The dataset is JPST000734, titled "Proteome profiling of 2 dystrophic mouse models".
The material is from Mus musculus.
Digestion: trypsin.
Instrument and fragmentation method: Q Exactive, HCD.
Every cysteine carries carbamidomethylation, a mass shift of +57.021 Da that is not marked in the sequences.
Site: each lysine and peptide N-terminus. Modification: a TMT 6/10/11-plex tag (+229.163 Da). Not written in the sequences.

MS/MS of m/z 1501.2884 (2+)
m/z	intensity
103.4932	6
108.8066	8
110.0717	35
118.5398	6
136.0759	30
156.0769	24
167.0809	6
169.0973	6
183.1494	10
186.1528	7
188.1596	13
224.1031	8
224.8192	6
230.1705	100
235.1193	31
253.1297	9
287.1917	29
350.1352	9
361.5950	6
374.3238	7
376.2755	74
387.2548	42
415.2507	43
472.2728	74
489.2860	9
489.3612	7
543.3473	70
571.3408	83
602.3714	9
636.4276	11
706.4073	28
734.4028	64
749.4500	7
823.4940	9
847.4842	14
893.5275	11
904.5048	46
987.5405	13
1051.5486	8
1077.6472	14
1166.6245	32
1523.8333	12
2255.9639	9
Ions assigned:
136.08,imm Y
169.10,int. PA
230.17,cleaved tag
287.19,b1
350.14,int. AYD
376.28,y1
387.25,a2
415.25,b2
472.27,b3
489.36,y2
543.35,a4
571.34,b4
636.43,y3
706.41,a5
734.40,b5
847.48,b6
893.53,y6
904.50,b7
987.54,b8-CH4SO
1051.55,b8
1077.65,y8
1523.83,y12
Proposed sequence: GQGVYLGM(ox)PGCLPAYDALAGEFIK 0.99
Mods: oxidation on M8 | Molecular formula: C131[13C]8H215N29[15N]2O38S2 | Theoretical neutral mass: 3000.5495 Da | Explained intensity: 75% | Bonds covered: 14 of 23 | Protein's organism: Mus musculus | Precursor neutral mass: 3000.562 Da | Order not fixed by the main ion series: P9-L12, P13-D16, A17-L18, A19-E21